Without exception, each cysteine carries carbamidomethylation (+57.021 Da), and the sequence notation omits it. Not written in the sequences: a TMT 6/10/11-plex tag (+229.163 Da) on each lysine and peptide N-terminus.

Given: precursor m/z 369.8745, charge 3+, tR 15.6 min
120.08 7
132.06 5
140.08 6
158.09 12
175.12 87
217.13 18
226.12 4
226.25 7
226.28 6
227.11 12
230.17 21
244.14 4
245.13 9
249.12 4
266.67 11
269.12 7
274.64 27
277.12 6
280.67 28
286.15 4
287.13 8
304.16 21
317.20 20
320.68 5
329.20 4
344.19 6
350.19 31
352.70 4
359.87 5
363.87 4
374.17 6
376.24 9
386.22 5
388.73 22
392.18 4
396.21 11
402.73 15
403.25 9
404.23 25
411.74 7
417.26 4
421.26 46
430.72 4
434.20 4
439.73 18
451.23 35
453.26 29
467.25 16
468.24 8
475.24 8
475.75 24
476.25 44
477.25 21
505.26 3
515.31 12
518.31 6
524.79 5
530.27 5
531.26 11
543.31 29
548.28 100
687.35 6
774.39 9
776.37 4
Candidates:
1. SSRPFER (0.99)
Elemental formula: C45[13C]4H79N14[15N]O14; Calculated monoisotopic mass: 1106.6035 Da; Intensity explained: 60%; Cleavages seen: 6 of 6; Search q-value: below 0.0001; From protein: General transcription factor 3C polypeptide 1 (GTF3C1, Q12789); Organism: Homo sapiens; Precursor neutral mass: 1106.602 Da
Ion assignments:
120.08 7 imm. F
132.06 5 n/a
140.08 6 n/a
158.09 12 y1-NH3
175.12 87 y1
217.13 18 int(PF-CO)
226.12 4 y3++
226.25 7 n/a
226.28 6 n/a
227.11 12 n/a
230.17 21 whole tag
244.14 4 n/a
245.13 9 int(PF)
249.12 4 int(FE-CO)
266.67 11 n/a
269.12 7 n/a
274.64 27 y4++
277.12 6 int(FE)
280.67 28 b3++
286.15 4 y2-H2O
287.13 8 y2-NH3
304.16 21 y2
317.20 20 b1
320.68 5 b4-NH3++
329.20 4 b4++
344.19 6 n/a
350.19 31 n/a
352.70 4 y5++
359.87 5 n/a
363.87 4 prec-H2O+++
374.17 6 int(PFE)
376.24 9 a2
386.22 5 b2-H2O
388.73 22 n/a
392.18 4 n/a
396.21 11 y6++
402.73 15 b5++
403.25 9 n/a
404.23 25 b2
411.74 7 n/a
417.26 4 n/a
421.26 46 n/a
430.72 4 n/a
434.20 4 y3-NH3
439.73 18 n/a
451.23 35 y3
453.26 29 n/a
467.25 16 b6++
468.24 8 n/a
475.24 8 n/a
475.75 24 n/a
476.25 44 n/a
477.25 21 n/a
505.26 3 n/a
515.31 12 n/a
518.31 6 n/a
524.79 5 n/a
530.27 5 n/a
531.26 11 y4-NH3
543.31 29 b3-NH3
548.28 100 y4
687.35 6 y5-NH3
774.39 9 y6-NH3
776.37 4 n/a

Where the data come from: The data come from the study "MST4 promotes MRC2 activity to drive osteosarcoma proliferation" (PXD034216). Origin (species): Homo sapiens. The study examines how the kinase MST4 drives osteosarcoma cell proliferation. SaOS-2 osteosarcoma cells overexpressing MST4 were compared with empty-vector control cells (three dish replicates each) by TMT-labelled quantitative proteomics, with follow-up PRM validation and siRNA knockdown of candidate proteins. Recorded for this sample: strain: SaOS-2; material: osteosarcoma cells; tmt mix: MST4 overexpression and empty vector control, three replicates each. The digesting enzyme was trypsin. Mass spectrometer: Orbitrap Fusion. Fragmentation method: HCD.